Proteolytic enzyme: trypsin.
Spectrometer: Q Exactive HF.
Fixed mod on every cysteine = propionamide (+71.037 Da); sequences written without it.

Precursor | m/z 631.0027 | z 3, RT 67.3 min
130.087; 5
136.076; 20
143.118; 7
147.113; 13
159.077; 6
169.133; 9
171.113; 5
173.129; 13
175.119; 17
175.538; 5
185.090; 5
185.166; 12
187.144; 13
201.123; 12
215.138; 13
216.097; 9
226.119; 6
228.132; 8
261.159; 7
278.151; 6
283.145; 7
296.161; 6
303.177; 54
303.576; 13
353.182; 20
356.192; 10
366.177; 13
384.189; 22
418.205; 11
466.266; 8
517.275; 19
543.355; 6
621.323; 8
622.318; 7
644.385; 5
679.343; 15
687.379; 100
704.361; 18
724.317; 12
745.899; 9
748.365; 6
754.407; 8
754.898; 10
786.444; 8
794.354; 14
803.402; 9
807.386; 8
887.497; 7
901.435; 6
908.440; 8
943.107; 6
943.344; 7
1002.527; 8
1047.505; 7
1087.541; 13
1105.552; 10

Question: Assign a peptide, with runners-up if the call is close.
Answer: TGGPAPPTPLDTVGLVDQR (prob. 99%)

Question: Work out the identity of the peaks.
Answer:
mz,ion
143.118,int(GL-CO)
159.077,b2
171.113,int(GL)
173.129,int(TV-CO)
175.119,y1
201.123,int(TV)
216.097,b3
226.119,int(GPA)
278.151,int(PPT-H2O)
296.161,int(PPT)
303.177,y2
356.192,a5
366.177,b5-H2O
384.189,b5
418.205,y3
517.275,y4
621.323,int(PPTPLD)
679.343,b8
687.379,y6
745.899,y14-NH3²⁺
754.407,y14²⁺
786.444,y7
887.497,y8
1002.527,y9
1087.541,b12-H2O
1105.552,b12

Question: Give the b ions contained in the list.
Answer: b2, b3, b5, b8 and b12.

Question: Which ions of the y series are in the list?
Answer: y1, y2, y3, y4, y6, y7, y8, y9 and y14.